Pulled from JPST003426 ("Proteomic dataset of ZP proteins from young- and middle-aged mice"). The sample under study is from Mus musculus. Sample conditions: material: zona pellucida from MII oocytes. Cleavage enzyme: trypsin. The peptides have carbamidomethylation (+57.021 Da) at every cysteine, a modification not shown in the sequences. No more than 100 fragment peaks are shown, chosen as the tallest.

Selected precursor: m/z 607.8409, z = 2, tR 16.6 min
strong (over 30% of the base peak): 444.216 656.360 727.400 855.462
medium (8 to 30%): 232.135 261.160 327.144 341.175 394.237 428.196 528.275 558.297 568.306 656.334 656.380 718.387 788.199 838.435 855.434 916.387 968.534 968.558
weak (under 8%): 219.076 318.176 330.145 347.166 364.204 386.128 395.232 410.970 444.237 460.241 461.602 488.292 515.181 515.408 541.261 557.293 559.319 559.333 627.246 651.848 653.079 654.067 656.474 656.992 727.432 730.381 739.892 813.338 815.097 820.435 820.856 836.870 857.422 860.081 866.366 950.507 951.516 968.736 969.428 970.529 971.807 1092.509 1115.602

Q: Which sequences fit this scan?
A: {"VFIQAVLPN[+0.9840]GR": "confident"}

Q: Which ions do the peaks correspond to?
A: y2 (232.135); y3-NH3 (330.145); y3 (347.166); y7++ (364.204); y4 (444.216); b4 (488.292); y5 (557.293); b5 (559.319); y6 (656.380); y7 (727.400); y8-NH3 (838.435); y8 (855.462); y9-NH3 (951.516); y9 (968.558); y10 (1115.602)

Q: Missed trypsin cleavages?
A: None present.

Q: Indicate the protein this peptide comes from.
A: Zona pellucida sperm-binding protein 1 (Zp1, Q62005), residues 106 to 116.